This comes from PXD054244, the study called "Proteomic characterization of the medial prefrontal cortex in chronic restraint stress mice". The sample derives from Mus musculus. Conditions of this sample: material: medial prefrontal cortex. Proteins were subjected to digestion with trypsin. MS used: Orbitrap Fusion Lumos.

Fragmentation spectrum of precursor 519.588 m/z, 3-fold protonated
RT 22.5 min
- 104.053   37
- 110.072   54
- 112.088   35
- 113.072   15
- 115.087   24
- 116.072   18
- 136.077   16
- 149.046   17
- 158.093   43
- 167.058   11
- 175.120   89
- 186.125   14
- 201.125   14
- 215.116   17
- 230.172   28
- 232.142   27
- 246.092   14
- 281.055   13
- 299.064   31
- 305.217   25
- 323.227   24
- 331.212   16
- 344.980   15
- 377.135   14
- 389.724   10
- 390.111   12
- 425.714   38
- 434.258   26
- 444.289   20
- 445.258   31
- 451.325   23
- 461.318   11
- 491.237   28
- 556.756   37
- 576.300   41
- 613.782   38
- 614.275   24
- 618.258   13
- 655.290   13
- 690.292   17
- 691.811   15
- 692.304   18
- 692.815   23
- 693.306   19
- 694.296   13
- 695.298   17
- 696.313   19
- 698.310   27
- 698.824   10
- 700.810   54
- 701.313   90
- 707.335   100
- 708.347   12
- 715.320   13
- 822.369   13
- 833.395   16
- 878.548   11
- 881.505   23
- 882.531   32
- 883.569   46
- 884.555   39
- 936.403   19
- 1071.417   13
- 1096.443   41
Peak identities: 175.120: y1 +R, 232.142: y2 +G, 331.212: y3 +V, 445.258: y4 +N, 576.300: y5 +M, 707.335: y6 +M, 822.369: y7 +D, 936.403: y8 +N, 1096.443: y9 +C(cam), 461.318: b1 +(tmtpro)-R, 425.714: b4²⁺ +C(cam)ND, 491.237: b5²⁺ +M, 556.756: b6²⁺ +M, 613.782: b7²⁺ +N, 691.811: b9²⁺ +VG, 158.093: y1-NH3, 215.116: y2-NH3, 833.395: b4-NH3, 377.135: internal-MMN, 390.111: internal-C(cam)ND, 104.053: immonium M, 112.088: immonium R-NH3, 305.217: intact tag
Proposed peptides:
  (tmtpro)-RC(cam)NDMMNVGR (0.99)
Modified residues: a TMTpro tag on the N-terminus and carbamidomethylation on C2 | Calculated monoisotopic mass: 1555.7342 Da | Cleavages seen: 9 of 9 | Source protein: Triple functional domain protein (Trio, Q0KL02) | Location: 2141-2150 | Organism: Mus musculus | Neutral mass: 1555.742 Da